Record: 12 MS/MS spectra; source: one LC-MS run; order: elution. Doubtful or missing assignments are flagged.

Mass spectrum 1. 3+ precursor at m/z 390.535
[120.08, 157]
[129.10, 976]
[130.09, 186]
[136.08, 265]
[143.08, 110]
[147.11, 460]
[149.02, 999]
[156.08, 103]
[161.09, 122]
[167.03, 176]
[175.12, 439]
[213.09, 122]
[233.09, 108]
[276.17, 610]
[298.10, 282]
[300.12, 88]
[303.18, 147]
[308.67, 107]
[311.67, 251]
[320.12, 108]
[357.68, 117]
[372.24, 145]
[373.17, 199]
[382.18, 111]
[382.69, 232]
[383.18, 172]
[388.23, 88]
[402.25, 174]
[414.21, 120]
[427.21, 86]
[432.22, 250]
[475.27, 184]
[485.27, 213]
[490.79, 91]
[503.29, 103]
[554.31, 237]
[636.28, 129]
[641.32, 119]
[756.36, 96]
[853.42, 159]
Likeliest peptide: STKPDSPS(-h2o)NVR - 0.40; STKPDS(-h2o)PSNVR - 0.35; STKPD(-h2o)SPSNVR - 0.10
These differ only in where the modification sits.
Species: Dicentrarchus labrax
Neutral mass: 1168.583 Da
Assigned peaks, taking the likeliest candidate: 175.12 y1, 388.23 y3, 554.31 y5, 641.32 y6, 756.36 y7, 853.42 y8, 427.21 y8(2+), 382.69 b8-H2O(2+), 383.18 b8-NH3(2+), 161.09 a2

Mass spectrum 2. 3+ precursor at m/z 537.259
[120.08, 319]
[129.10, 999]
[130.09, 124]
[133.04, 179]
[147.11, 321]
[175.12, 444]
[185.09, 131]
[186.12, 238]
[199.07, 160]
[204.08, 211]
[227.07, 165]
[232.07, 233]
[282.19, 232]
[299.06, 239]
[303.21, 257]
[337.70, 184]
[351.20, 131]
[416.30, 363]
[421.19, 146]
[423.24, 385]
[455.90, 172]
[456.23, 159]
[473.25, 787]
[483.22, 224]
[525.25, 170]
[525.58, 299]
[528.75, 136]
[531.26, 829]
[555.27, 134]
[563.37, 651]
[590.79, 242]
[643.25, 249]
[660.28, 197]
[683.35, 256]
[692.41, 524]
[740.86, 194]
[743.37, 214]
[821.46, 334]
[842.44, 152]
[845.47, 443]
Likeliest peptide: EN(deam)GKAC(cam)QEEFIKR - 0.99
Calculated monoisotopic mass: 1608.7566 Da
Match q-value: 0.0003
Neutral mass: 1608.755 Da
Residues the ladder does not order: G3-K4, C6-Q7
Assigned peaks: 175.12 y1, 303.21 y2, 416.30 y3, 563.37 y4, 282.19 y4(2+), 692.41 y5, 821.46 y6, 555.27 y8(2+), 590.79 y9(2+), 683.35 y11(2+), 455.90 y11(3+), 740.86 y12(2+), 337.70 y5-H2O(2+), 227.07 b2-H2O, 483.22 b5-H2O, 643.25 b6-H2O, 531.26 precursor-H2O(3+), 186.12 int(GK), 204.08 int(AC(cam)-CO), 232.07 int(AC(cam)), 120.08 imm F, 133.04 imm C(cam)

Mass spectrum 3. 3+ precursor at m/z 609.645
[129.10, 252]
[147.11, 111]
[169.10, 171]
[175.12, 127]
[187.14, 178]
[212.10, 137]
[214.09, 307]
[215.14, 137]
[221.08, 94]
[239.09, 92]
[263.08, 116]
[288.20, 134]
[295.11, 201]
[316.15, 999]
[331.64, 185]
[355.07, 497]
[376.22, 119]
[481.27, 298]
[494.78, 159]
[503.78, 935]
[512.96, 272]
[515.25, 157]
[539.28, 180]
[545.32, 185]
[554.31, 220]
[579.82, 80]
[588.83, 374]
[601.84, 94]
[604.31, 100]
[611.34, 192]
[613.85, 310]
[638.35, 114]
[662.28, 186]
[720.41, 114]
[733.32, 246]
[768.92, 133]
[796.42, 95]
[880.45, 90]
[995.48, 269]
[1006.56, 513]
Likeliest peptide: C(pyrocam)FPNVHKPRPHGELR - 0.75
Neutral mass: 1825.913 Da
Assigned peaks: 175.12 y1, 288.20 y2, 481.27 y8(2+), 545.32 y9(2+), 613.85 y10(2+), 720.41 y12(2+), 768.92 y13(2+), 512.96 y13(3+), 263.08 a2

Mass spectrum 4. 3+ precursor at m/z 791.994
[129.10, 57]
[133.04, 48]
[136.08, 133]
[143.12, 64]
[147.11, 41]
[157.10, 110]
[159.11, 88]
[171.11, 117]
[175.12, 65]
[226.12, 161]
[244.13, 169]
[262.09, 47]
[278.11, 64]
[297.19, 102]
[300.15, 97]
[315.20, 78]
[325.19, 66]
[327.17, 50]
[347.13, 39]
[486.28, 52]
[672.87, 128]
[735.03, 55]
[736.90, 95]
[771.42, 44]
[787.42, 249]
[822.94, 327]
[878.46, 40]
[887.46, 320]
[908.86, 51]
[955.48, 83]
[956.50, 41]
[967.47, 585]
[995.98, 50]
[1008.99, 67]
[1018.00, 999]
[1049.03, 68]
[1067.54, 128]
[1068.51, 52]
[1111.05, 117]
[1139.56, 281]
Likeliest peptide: unidentified
Neutral mass: 2372.960 Da

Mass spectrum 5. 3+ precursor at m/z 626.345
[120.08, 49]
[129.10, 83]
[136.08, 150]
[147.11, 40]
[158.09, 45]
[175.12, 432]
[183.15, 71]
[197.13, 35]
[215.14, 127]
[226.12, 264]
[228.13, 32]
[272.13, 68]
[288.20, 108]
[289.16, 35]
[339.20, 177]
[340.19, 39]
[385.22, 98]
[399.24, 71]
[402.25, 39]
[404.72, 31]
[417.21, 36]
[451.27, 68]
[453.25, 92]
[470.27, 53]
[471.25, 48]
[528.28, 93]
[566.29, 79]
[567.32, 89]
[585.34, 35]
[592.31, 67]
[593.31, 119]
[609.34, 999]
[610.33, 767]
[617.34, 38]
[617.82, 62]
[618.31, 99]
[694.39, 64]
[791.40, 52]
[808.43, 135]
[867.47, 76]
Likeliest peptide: EIPIEVSQISSVNHPVK as its M+1 isotope - 0.35
Neutral mass: 1876.013 Da (M+1 peak)
Assigned peaks: 147.11 y1, 867.47 y8, 340.19 b3, 129.10 y1-H2O, 289.16 y5-NH3(2+), 808.43 y15-H2O(2+), 215.14 a2

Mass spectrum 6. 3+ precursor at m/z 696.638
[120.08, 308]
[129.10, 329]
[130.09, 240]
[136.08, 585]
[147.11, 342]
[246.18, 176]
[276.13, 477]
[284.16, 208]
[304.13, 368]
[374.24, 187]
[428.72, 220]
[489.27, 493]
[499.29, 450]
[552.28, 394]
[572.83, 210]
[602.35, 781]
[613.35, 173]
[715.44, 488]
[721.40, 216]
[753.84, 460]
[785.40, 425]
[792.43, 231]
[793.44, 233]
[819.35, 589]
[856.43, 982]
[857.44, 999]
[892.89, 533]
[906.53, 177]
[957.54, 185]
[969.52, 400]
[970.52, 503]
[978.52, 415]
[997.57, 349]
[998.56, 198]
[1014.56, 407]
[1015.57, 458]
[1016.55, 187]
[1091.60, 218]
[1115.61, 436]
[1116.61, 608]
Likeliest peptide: (+26)-NYFMGC(cam)ADFGHGGGYRPR - 0.35
Neutral mass: 2086.892 Da
Assigned peaks: 552.28 y10(2+), 753.84 y14(2+), 819.35 y15(2+), 892.89 y16(2+), 304.13 b2, 276.13 a2, 120.08 imm F, 136.08 imm Y

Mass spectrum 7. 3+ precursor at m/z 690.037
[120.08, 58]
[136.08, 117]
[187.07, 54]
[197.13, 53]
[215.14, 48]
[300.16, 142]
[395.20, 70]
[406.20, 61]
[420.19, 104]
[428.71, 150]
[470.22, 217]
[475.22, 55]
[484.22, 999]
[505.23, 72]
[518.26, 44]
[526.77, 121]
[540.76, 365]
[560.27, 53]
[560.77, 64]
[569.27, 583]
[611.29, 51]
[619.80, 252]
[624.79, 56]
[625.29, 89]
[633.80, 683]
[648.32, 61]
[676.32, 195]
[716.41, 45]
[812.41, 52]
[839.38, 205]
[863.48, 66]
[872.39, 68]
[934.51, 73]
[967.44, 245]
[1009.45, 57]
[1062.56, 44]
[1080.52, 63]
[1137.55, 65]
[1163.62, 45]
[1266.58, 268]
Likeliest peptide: no confident match
Neutral mass: 2067.089 Da

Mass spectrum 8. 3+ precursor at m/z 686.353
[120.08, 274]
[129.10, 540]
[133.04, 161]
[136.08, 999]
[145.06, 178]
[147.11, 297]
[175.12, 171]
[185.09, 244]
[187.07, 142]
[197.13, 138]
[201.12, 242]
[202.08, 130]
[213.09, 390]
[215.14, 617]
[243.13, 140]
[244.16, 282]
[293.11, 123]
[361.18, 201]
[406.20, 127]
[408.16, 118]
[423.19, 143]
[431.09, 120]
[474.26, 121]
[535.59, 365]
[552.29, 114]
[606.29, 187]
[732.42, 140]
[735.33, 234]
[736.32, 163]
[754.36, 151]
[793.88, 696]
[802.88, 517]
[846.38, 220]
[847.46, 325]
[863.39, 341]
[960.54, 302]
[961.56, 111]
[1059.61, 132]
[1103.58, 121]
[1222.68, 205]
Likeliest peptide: SGGEYELVYVLN(deam)QDTIKK - 0.95
Calculated monoisotopic mass: 2056.0365 Da
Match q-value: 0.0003
Species: Dicentrarchus labrax
Neutral mass: 2056.037 Da
Residues the ladder does not order: S1-G2, E4-L7, Q13-K17
Assigned peaks: 147.11 y1, 732.42 y6, 847.46 y7, 960.54 y8, 1059.61 y9, 1222.68 y10, 145.06 b2, 202.08 b3, 736.32 b7, 129.10 y1-H2O, 136.08 imm Y

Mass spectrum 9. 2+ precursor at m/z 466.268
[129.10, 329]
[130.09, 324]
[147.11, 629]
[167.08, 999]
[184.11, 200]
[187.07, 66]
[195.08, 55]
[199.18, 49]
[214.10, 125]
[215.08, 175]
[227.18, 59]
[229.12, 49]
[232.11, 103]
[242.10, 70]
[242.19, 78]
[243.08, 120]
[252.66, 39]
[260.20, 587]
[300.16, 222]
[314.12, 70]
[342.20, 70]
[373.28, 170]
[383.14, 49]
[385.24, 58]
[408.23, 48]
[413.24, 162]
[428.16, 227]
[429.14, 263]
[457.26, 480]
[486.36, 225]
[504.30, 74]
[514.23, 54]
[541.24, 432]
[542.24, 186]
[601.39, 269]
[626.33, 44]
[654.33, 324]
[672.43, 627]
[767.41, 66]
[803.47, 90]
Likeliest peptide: QMADLILK - 0.99
Calculated monoisotopic mass: 930.5208 Da
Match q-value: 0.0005
Neutral mass: 930.521 Da
Residues the ladder does not order: none
Assigned peaks: 147.11 y1, 260.20 y2, 373.28 y3, 486.36 y4, 601.39 y5, 672.43 y6, 803.47 y7, 129.10 y1-H2O, 130.09 y1-NH3, 242.19 y2-H2O, 242.10 b2-H2O, 243.08 b2-NH3, 314.12 b3-NH3, 428.16 b4-H2O, 429.14 b4-NH3, 541.24 b5-H2O, 654.33 b6-H2O, 767.41 b7-H2O, 232.11 a2, 457.26 precursor-H2O(2+), 187.07 int(AD), 199.18 int(LI-CO), 227.18 int(LI), 229.12 int(DL), 300.16 int(ADL), 342.20 int(DLI), 413.24 int(ADLI)

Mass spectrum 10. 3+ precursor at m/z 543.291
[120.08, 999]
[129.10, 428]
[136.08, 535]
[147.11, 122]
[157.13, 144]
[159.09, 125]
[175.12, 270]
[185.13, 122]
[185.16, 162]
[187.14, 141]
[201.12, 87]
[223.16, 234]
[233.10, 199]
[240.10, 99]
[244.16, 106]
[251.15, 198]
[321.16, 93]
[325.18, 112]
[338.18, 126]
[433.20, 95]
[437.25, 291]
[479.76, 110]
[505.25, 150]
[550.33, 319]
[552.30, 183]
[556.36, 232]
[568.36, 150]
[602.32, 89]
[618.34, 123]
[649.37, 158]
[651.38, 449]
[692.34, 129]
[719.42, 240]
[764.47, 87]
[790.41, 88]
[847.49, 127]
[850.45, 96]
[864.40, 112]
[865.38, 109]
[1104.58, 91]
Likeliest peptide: HIGPFNT(-h2o)DITLVYR - 0.55; HIGPFNTD(-h2o)ITLVYR - 0.35
These differ only in where the modification sits.
Species: Dicentrarchus labrax
Neutral mass: 1626.851 Da
Assigned peaks, taking the likeliest candidate: 175.12 y1, 338.18 y2, 437.25 y3, 550.33 y4, 651.38 y5, 764.47 y6, 251.15 b2, 864.40 b8, 321.16 y2-NH3, 223.16 a2, 120.08 imm F, 136.08 imm Y

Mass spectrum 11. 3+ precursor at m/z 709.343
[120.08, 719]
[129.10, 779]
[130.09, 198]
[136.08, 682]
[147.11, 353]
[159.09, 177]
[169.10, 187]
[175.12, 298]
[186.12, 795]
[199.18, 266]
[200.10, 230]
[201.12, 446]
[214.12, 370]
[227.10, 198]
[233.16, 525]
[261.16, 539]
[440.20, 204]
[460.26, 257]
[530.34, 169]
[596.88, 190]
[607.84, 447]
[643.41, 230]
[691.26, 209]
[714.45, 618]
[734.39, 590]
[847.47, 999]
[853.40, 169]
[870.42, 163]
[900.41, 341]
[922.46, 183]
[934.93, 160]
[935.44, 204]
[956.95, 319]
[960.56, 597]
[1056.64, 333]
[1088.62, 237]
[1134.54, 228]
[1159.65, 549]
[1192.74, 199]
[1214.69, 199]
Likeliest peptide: NVITADVQIPDYDVEAGLR and a potassium ion in place of a proton (+37.956 Da), position not fixed by the fragments - 0.40
Neutral mass: 2125.007 Da
Assigned peaks: 175.12 y1, 922.46 y8, 1134.54 y10, 900.41 y16(2+), 956.95 y17(2+), 214.12 b2, 186.12 a2, 136.08 imm Y

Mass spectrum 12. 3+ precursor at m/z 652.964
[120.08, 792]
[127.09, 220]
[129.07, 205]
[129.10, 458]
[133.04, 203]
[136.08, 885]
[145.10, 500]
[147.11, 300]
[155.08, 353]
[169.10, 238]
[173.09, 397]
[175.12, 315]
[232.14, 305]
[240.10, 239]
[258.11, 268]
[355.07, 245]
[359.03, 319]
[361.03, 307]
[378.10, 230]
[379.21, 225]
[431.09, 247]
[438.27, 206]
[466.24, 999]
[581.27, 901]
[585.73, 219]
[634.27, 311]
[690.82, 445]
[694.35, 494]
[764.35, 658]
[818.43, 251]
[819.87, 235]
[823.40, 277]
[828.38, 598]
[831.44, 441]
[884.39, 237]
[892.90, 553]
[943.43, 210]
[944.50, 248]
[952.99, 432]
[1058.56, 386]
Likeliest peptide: ATEQFLVYC(cam)EIDSFGR with a sodium ion in place of a proton (+21.982 Da); the site is not settled - 0.90
Neutral mass: 1955.870 Da
Assigned peaks: 175.12 y1, 232.14 y2, 379.21 y3, 466.24 y4, 581.27 y5, 694.35 y6, 634.27 y10(2+), 690.82 y11(2+), 764.35 y12(2+), 828.38 y13(2+), 892.90 y14(2+), 943.43 y15(2+), 173.09 b2, 819.87 y13-NH3(2+), 884.39 y14-NH3(2+), 155.08 b2-H2O, 145.10 a2, 240.10 int(EQ-H2O), 258.11 int(EQ), 120.08 imm F, 133.04 imm C(cam), 136.08 imm Y

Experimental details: The material is from Dicentrarchus labrax. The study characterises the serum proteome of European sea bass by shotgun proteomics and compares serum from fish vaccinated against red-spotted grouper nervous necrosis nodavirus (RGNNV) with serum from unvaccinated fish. Serum proteins run briefly into SDS-PAGE, excised as a single band, trypsin digested; peptides separated by reverse-phase nanoLC (Vanquish Neo) and analysed label-free on an Orbitrap Exploris 480. Conditions of this sample: material: blood serum. The proteins were cleaved with trypsin. Instrument for these spectra: Orbitrap Exploris 480.